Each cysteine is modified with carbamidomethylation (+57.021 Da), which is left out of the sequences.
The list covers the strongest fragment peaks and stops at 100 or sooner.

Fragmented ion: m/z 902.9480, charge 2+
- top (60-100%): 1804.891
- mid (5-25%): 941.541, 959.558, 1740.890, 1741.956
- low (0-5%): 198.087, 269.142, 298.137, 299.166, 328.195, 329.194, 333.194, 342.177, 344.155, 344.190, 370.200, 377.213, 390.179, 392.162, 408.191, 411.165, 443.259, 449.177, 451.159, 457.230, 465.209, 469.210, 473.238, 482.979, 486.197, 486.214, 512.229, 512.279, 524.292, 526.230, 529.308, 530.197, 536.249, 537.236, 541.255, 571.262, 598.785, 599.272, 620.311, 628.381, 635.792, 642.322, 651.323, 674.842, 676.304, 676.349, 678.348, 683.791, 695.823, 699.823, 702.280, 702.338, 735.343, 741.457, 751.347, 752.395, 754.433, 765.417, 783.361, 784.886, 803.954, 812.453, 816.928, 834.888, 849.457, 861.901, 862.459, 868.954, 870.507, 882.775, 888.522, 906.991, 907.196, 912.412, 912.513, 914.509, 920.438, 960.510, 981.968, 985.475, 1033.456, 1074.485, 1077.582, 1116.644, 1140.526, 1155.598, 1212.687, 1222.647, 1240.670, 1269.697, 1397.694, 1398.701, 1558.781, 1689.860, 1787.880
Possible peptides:
* DILDAGRDWIIENM[Oxidation]K | fairly high
PTMs: oxidation on M14; Molecular formula: C78H125N21O26S; Monoisotopic mass: 1803.8825 Da; Precursor mass error: -0.6 ppm; Backbone bonds with an ion: 5 of 14; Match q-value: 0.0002; From protein: NADH-quinone oxidoreductase subunit F (nuoF, A0A0H3C9B9); Location: 37-51; Organism: Caulobacter vibrioides; Measured neutral mass: 1803.881 Da; Stretches of unproven order: I2-D4, A5-I10, N13-K15
Assigned peaks: 390.18 -> y3-H2O, 408.19 -> y3, 457.23 -> b4, 473.24 -> y4-CH4SO, 537.24 -> y4, 674.84 -> y11++, 1155.60 -> b10, 1397.69 -> b12, 1558.78 -> y13-H2O, 1689.86 -> y14, 1804.89 -> p

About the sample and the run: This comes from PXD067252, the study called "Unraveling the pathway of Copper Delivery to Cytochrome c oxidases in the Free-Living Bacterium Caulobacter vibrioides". Derived from Caulobacter vibrioides NA1000. For digestion, trypsin was used. Instrument = timsTOF Pro.